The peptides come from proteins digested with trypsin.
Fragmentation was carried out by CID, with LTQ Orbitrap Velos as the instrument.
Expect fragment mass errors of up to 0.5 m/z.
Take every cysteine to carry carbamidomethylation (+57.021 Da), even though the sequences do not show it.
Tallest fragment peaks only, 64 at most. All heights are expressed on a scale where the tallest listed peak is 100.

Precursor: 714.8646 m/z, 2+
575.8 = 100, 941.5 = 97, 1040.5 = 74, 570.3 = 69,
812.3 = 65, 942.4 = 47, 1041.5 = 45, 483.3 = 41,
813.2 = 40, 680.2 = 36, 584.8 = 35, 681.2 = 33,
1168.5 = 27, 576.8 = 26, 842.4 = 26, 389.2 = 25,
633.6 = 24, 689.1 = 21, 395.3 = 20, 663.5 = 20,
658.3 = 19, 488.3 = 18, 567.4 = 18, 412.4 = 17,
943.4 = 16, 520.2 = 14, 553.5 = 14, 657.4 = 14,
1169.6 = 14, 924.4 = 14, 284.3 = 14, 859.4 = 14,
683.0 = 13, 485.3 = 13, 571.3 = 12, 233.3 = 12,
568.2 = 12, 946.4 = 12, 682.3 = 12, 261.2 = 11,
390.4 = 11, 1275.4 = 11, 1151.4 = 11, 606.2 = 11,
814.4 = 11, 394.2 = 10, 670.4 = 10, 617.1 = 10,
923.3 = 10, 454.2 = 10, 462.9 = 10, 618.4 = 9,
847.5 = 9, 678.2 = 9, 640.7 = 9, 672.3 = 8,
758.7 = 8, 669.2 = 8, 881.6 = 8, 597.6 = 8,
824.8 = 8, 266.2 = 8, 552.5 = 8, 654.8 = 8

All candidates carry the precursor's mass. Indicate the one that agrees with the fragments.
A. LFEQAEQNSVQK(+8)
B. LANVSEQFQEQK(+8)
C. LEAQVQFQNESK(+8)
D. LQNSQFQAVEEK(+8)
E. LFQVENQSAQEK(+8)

E = LFQVENQSAQEK(+8). Ion types: b and y; matched: 6 for A, 3 for B, 3 for C, 3 for D and 16 for E.

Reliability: 99%
Fragment annotation: b2 261.2, y2-H2O 266.2, y2 284.3, b3 389.2, y4 483.3, b4 488.3, y5 570.3, y5 iso1 571.3, y10++ 584.8, y11++ 658.3, y7 812.3, y7 iso1 813.2, b7-NH3 842.4, b7 859.4, y8-NH3 924.4, y8 941.5, y8 iso1 942.4, b8 946.4, y9 1040.5, y9 iso1 1041.5, y10 1168.5, y10 iso1 1169.6